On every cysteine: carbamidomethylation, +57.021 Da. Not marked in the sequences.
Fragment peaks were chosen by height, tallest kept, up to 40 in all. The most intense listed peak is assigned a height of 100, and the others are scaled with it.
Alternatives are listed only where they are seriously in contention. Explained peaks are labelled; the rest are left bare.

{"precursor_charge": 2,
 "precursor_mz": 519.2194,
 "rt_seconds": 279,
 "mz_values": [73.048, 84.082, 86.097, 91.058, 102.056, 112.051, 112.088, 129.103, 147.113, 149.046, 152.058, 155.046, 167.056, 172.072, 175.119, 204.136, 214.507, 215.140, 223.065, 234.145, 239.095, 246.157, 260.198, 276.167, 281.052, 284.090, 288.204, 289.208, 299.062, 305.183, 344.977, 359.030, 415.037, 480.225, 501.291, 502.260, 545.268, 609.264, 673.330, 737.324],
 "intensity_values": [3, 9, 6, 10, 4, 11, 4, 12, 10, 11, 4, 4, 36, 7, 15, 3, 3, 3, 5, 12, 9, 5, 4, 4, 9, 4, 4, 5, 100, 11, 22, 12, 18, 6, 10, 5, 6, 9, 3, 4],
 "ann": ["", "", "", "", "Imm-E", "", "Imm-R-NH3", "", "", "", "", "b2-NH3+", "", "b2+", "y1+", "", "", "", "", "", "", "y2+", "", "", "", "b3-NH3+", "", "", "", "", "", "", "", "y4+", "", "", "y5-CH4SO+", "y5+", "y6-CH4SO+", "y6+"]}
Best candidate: GNEQESM[Oxidation]AR, strong, 90%
Modified residues: oxidation on M7
Calculated mass: 1036.4244 Da
Bonds covered: 6 of 8
From protein: Signal recognition particle subunit SRP54 (SRP54, P61011)
Position in protein: 363-371
Observed mass: 1036.424 Da

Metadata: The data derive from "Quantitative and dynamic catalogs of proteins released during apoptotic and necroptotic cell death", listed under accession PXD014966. The analysed material came from Homo sapiens. Sample details: time: 1 h; method: label-free. Protein digestion was performed with trypsin. Which fragmentation method? HCD.